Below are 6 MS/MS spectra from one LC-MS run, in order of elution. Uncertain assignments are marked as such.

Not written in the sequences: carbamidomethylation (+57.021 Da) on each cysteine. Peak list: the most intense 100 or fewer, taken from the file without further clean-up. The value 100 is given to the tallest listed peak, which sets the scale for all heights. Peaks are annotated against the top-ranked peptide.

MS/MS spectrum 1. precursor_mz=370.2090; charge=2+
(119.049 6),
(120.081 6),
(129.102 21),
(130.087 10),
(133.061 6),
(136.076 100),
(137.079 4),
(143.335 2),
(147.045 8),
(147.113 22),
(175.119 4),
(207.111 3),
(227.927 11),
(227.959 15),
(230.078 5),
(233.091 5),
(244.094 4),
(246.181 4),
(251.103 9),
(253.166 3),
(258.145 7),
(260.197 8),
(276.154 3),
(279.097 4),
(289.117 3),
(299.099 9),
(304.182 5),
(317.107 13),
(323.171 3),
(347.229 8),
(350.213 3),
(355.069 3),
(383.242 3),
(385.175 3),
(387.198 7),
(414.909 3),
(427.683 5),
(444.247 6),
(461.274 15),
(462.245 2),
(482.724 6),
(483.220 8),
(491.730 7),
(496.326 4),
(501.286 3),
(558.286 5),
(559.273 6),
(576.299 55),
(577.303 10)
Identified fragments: none
Best match: unidentified

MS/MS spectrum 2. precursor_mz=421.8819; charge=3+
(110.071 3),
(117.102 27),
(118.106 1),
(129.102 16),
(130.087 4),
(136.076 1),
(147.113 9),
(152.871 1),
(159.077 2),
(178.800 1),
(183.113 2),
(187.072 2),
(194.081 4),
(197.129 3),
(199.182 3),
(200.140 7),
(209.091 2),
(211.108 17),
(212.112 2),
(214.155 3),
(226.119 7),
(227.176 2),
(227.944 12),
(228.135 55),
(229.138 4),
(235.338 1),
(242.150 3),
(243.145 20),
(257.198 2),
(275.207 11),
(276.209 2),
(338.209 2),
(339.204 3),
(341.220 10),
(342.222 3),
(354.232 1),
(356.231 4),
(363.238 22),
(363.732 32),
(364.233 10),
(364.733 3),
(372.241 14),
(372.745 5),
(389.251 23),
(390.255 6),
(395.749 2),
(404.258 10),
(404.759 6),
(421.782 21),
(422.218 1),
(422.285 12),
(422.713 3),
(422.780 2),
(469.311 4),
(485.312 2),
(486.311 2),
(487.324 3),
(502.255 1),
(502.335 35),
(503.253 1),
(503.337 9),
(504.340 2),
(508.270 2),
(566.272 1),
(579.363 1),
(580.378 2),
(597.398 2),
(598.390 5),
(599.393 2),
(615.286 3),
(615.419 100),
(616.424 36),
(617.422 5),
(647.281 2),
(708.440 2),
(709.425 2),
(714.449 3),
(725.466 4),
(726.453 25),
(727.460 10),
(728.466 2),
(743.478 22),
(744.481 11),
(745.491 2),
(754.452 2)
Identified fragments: none
Best match: unassigned

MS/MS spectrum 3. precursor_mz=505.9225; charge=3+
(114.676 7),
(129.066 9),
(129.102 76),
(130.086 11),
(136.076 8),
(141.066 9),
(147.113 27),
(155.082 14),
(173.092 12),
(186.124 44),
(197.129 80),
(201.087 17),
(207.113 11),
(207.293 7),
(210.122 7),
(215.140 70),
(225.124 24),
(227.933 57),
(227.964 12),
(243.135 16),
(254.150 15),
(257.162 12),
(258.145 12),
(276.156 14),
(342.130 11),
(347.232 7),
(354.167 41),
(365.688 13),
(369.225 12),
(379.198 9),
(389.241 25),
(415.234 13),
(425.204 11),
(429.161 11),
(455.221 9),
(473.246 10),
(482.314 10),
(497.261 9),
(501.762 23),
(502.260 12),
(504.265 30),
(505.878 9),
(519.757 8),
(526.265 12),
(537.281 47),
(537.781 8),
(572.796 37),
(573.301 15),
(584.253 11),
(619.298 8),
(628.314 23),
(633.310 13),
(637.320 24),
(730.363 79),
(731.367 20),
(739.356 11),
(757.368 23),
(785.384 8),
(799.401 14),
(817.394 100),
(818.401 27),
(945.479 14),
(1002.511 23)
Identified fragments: none
Best match: unknown

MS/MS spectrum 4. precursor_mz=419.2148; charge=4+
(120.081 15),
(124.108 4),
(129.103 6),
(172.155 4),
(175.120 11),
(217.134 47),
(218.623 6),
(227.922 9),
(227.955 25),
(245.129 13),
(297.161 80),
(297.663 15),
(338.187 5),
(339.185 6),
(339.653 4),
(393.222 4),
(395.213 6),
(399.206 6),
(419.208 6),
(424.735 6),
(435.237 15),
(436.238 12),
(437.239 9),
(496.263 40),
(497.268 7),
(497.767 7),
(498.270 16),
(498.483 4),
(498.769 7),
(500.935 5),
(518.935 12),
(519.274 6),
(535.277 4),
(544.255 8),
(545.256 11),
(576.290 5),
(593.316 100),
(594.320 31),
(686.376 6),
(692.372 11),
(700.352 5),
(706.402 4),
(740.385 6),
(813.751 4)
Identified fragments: none
Best match: no confident match

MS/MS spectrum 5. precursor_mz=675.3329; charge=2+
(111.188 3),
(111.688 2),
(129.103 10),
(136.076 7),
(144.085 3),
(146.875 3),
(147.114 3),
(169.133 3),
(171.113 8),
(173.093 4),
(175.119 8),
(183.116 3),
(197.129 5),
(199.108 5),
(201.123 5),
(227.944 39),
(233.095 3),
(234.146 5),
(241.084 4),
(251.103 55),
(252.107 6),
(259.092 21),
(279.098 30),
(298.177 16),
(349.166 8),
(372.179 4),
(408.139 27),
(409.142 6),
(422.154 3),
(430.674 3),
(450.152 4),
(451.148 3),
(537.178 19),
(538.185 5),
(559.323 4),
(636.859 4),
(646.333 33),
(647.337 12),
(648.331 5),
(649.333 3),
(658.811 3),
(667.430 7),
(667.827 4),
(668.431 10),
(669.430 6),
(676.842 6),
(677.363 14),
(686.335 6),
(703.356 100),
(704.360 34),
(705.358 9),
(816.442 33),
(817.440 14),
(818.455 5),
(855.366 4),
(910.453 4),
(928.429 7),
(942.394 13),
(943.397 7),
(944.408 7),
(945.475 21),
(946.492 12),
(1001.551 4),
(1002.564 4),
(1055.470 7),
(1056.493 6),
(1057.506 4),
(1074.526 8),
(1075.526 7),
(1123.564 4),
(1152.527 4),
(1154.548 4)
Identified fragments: none
Best match: no peptide assigned

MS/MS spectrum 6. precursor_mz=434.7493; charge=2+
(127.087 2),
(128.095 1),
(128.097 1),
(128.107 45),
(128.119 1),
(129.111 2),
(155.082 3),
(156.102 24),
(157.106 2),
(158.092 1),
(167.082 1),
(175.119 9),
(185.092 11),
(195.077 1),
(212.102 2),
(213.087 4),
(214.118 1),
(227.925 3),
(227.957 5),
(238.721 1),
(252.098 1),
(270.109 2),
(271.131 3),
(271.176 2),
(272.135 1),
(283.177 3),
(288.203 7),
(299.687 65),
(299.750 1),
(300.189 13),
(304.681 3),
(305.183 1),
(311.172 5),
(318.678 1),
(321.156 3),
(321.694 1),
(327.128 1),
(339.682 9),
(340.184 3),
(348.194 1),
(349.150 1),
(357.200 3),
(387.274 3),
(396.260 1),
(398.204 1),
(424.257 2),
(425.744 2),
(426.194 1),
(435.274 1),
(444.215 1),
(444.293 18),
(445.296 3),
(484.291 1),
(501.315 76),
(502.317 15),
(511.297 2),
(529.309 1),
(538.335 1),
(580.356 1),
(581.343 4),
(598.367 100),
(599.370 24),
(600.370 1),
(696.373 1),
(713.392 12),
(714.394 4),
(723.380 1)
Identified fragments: none
Best match: no peptide assigned

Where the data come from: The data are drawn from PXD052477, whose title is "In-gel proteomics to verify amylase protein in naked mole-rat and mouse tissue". Species in the dataset: Mus musculus and Heterocephalus glaber. Tissue homogenized in RIPA, SDS-PAGE, gel bands (22-65 kDa) excised, reduced, alkylated, trypsin digested, StageTip cleanup; nanoLC C18 on Orbitrap Exploris 480 with FAIMS (-40/-60 V), DDA top 12. Conditions of this sample: extract: in-gel tryptic digest. Proteolytic enzyme: trypsin. Instrument: Orbitrap Exploris 480, HCD.